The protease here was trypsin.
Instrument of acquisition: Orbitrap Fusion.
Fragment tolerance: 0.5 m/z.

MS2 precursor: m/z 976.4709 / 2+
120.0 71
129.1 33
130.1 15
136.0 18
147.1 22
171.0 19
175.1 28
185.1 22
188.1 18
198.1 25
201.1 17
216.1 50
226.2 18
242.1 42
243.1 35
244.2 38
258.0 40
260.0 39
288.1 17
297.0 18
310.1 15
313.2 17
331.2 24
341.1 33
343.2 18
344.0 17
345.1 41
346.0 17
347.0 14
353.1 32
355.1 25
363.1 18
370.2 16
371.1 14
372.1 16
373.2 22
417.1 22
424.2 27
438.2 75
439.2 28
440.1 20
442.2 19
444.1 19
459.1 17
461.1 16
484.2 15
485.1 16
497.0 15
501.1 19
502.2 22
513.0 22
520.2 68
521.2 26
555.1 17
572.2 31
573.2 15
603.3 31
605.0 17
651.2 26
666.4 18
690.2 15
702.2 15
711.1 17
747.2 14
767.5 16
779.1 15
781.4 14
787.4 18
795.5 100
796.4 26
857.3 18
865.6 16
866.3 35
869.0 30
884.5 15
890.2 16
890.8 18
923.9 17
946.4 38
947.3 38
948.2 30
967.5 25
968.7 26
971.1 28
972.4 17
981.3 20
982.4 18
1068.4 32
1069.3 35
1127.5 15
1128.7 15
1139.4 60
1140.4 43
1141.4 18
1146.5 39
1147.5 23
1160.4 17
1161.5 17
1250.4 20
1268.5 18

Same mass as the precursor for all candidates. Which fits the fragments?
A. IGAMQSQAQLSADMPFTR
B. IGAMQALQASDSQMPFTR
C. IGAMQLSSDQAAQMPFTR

B. How many b and y ions match? 9 for A, 15 for B and 8 for C.

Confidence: confident
Fragment matches: immonium F 120.0; b2+ 171.0; y1+ 175.1; b3+ 242.1; b4-H2O+ 355.1; b4+ 373.2; b5-NH3+ 484.2; b5+ 501.1; y4-H2O+ 502.2; y4+ 520.2; y4+ isotope 521.2; b6-NH3+ 555.1; b6+ 572.2; b6+ isotope 573.2; y5+ 651.2; y7+ 866.3; b9+ 884.5; parent-H2O++ 967.5; y8+ 981.3; y9+ 1068.4; y10+ 1139.4; y10+ isotope 1140.4